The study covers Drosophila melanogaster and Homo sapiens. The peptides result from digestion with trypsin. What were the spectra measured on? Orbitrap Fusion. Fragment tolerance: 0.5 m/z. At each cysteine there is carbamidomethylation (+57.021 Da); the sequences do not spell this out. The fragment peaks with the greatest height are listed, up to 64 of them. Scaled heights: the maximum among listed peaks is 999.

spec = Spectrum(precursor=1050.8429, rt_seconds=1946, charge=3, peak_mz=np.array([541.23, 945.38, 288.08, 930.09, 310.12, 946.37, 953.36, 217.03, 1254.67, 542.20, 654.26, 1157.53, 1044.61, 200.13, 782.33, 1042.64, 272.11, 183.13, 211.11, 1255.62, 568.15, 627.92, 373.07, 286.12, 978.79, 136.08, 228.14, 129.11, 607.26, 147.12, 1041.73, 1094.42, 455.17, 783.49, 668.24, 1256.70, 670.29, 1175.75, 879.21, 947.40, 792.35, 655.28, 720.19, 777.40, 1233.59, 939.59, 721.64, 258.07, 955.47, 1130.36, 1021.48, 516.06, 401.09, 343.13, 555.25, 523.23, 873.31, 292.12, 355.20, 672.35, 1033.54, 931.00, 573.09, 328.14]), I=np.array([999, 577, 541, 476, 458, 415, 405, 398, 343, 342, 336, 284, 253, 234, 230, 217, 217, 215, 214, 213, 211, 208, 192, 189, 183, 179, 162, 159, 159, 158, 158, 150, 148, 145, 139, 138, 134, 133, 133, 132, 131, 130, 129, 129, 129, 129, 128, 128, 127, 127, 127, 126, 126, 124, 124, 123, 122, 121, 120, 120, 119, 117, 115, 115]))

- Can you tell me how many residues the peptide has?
  Number of residues: 27.

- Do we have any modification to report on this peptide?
  Nope.

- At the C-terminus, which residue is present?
  Lysine, K.

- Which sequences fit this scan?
  1. SEALDGIDYSKIPLALEEGFEYREDYK, confident, 99%

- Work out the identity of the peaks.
  y1-H2O 129.11; imm Y 136.08; y1 147.12; b2 217.03; b3 288.08; y2-H2O 292.12; y2 310.12; b4 401.09; b5 516.06; b6-H2O 555.25; b6 573.09; b7-H2O or y10^2+ 668.24; y6 873.31; y22^3+ 879.21; y15^2+ 930.09; y18^2+ 1094.42; y19^2+ 1175.75; y20^2+ 1233.59

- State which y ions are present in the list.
  y1, y2, y6, y15, y18, y19, y20 and y22.

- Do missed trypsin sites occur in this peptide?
  Uncut after K11 and R23; total 2.

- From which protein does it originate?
  Regulatory protein zeste (apt-RB, D3DMD0, Drosophila melanogaster), residues 210 to 236 (other genes whose proteins hold it: 1).